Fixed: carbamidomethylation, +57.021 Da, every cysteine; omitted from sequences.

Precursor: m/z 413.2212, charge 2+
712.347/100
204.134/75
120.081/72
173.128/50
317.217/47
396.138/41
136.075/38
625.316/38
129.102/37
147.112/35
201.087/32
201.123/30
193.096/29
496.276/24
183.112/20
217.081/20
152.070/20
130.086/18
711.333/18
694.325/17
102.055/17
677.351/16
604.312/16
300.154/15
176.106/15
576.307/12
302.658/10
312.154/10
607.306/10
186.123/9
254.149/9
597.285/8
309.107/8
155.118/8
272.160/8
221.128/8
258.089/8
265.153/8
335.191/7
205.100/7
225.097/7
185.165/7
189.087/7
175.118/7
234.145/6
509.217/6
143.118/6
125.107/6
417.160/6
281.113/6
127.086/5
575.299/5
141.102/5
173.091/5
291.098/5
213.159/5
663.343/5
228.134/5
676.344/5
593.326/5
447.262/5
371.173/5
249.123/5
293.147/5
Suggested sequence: LSDYLSK, medium, 80%
Measured neutral mass: 824.428 Da
Peak annotations:
712.347/100 <y6>
204.134/75 <?>
120.081/72 <?>
173.128/50 <a2>
317.217/47 <?>
396.138/41 <?>
136.075/38 <imm Y>
625.316/38 <y5>
129.102/37 <y1-H2O>
147.112/35 <y1>
201.087/32 <?>
201.123/30 <b2>
193.096/29 <?>
496.276/24 <?>
183.112/20 <b2-H2O>
217.081/20 <?>
152.070/20 <?>
130.086/18 <y1-NH3>
711.333/18 <?>
694.325/17 <?>
102.055/17 <?>
677.351/16 <?>
604.312/16 <?>
300.154/15 <?>
176.106/15 <?>
576.307/12 <?>
302.658/10 <?>
312.154/10 <?>
607.306/10 <y5-H2O>
186.123/9 <?>
254.149/9 <?>
597.285/8 <?>
309.107/8 <?>
155.118/8 <?>
272.160/8 <?>
221.128/8 <?>
258.089/8 <?>
265.153/8 <?>
335.191/7 <?>
205.100/7 <?>
225.097/7 <?>
185.165/7 <?>
189.087/7 <?>
175.118/7 <?>
234.145/6 <y2>
509.217/6 <?>
143.118/6 <?>
125.107/6 <?>
417.160/6 <?>
281.113/6 <?>
127.086/5 <?>
575.299/5 <?>
141.102/5 <?>
173.091/5 <?>
291.098/5 <?>
213.159/5 <?>
663.343/5 <?>
228.134/5 <?>
676.344/5 <?>
593.326/5 <?>
447.262/5 <?>
371.173/5 <?>
249.123/5 <?>
293.147/5 <?>

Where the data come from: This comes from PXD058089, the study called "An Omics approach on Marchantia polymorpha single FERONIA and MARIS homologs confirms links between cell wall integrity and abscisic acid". The material is from Marchantia polymorpha. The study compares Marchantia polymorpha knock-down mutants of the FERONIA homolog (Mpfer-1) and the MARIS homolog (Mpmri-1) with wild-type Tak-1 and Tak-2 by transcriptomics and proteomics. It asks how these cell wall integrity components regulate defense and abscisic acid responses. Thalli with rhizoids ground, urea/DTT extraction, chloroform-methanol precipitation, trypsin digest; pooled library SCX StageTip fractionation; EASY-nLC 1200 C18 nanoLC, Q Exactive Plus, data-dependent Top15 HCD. Sample conditions: run type: fraction series; material: thallus with rhizoids; pooled conditions: Tak-1, Tak-2, Mpfer-1, Mpmri-1; extract: strong cation exchange fractionation; fraction: SCX fraction 5. Proteolysis: trypsin. Acquired on Q Exactive Plus with HCD.